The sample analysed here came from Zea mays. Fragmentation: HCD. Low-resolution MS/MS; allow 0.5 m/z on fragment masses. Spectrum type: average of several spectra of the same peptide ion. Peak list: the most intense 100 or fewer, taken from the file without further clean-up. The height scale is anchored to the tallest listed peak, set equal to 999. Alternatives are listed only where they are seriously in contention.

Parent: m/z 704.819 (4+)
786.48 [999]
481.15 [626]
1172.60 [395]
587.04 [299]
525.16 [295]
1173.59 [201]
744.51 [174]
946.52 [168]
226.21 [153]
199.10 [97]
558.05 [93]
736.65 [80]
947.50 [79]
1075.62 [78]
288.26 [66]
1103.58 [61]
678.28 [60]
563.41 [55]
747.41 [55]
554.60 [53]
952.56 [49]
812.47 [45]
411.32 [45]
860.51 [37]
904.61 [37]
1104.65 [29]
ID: RGGSVDVDPQGGAMSETPESDTPYAHR (about even)
Fragment assignments: y6 = 744.51, y8 = 946.52, y9 = 1075.62, y10 = 1172.60, y10²⁺ = 587.04, b8 = 786.48, b12²⁺ = 563.41, y13-H2O²⁺ = 736.65, y8 iso1 = 947.50, y10 iso1 = 1173.59